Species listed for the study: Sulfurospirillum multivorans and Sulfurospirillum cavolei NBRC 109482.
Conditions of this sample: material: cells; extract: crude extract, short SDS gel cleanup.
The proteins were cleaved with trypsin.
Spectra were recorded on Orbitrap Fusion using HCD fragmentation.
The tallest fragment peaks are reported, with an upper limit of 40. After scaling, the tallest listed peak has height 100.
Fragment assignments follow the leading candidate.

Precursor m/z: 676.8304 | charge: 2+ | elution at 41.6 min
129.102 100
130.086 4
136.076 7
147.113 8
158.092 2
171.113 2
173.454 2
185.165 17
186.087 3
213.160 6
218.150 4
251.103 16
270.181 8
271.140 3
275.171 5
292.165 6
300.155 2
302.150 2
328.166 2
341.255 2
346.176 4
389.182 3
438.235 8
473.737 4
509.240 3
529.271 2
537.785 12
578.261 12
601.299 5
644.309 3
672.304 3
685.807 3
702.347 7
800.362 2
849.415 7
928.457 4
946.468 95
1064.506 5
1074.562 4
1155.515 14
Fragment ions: y1 at 147.113; y2 at 218.150; y3 at 275.171; y4 at 438.235; y5 at 601.299; y6 at 702.347; y7 at 849.415; y8 at 946.468; y8²⁺ at 473.737; y9 at 1074.562; y9²⁺ at 537.785; y1-H2O at 129.102; y1-NH3 at 130.086; y8-H2O at 928.457; y9-NH3²⁺ at 529.271; b3-H2O at 389.182; a2 at 251.103; internal YK at 292.165; internal PFT-H2O at 328.166; internal PFT at 346.176; internal PFTY at 509.240; internal PFTYY at 672.304; immonium Y at 136.076
Proposed peptide: DYKPFTYYGAK
Estimated confidence: 0.99
Mods: none
Chemical formula: C66H89N13O18
Calculated mass: 1351.6449 Da
Mass error: +1.0 ppm
Share of listed intensity explained: 78%
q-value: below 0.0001
Observed mass: 1351.646 Da